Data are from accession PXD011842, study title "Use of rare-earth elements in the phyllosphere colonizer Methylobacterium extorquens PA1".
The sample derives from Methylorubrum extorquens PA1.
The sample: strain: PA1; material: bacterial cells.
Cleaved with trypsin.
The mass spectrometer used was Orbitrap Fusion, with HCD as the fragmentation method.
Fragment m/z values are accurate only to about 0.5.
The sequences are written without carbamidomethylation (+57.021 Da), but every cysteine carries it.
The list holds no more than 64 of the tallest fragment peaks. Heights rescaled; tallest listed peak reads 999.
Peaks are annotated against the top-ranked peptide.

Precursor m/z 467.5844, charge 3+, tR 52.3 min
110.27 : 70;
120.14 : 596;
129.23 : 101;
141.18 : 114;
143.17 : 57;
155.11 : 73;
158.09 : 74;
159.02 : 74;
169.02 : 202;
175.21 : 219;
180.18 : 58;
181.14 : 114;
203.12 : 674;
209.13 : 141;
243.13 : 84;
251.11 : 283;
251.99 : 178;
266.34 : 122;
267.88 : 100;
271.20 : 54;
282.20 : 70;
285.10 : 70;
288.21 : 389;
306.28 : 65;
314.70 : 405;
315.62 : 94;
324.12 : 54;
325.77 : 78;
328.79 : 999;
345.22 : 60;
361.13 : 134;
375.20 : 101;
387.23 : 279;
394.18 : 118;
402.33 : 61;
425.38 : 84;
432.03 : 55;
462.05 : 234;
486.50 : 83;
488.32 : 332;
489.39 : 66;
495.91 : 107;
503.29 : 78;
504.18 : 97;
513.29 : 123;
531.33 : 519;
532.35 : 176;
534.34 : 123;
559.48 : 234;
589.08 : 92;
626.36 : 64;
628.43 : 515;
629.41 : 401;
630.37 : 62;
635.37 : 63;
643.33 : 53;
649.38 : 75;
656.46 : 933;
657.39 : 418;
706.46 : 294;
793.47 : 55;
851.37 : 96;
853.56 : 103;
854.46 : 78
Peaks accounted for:
y1-NH3	158.09
y1	175.21
y3++	181.14
y5++ or b6++	266.34
y6++	314.70
b4	345.22
y3	361.13
b8++	387.23
b5	402.33
a6	503.29
b6-H2O or y5-H2O	513.29
y5 or b6	531.33
b7-H2O	626.36
y6	628.43
y8-NH3	853.56
Best hit: SGVTGEIEPGLSVR
ID confidence: 0.99
Also possible: none found
Chemical formula: C59H101N17O22
Mass error: +0.5 ppm
Matched intensity: 24%
Bond coverage: 5 of 13
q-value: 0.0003
Stretches of unproven order: S1-T4, E6-E8, P9-L11, S12-V13